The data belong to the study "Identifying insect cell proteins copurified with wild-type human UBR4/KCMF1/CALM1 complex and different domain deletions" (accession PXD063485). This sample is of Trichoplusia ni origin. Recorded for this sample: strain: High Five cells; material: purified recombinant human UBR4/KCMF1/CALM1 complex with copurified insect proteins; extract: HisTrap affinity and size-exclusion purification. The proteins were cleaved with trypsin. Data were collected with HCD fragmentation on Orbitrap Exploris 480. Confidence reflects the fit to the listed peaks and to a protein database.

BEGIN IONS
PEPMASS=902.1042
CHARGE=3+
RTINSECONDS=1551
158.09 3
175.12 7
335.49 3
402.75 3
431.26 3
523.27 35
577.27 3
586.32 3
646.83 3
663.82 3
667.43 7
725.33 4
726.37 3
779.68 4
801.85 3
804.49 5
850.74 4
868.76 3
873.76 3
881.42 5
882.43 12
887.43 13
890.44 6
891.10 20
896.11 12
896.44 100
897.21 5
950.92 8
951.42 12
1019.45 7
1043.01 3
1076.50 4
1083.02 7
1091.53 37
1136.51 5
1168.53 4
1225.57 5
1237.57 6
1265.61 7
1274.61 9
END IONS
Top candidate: RVLGQLHGGPSSCSATGTNRSDQYGR [strong]
Chemical formula: C109H178N40O39S
Monoisotopic mass: 2703.2896 Da
Error: +0.4 ppm
Share of listed intensity explained: 76%
From protein: Protease 1 (P15636)
Residues: 409-434
Measured neutral mass: 2703.291 Da
Fragment ions: 175.12 = y(1), 523.27 = y(4), 725.33 = y(6), 881.42 = y(7), 577.27 = y(10)^2+, 801.85 = y(15)^2+, 950.92 = y(19)^2+, 1019.45 = y(20)^2+, 1168.53 = y(23)^2+, 1274.61 = y(25)^2+, 667.43 = b(6), 804.49 = b(7), 402.75 = b(7)^2+, 431.26 = b(8)^2+, 646.83 = b(13)^2+, 1091.53 = b(22)^2+, 1265.61 = b(25)^2+, 158.09 = y(1)-NH3, 1136.51 = y(10)-NH3, 1237.57 = y(11)-NH3, 586.32 = b(12)-H2O^2+, 1083.02 = b(22)-NH3^2+, 896.11 = p-H2O^3+, 896.44 = p-NH3^3+, 951.42 = y(19)^2+ M+1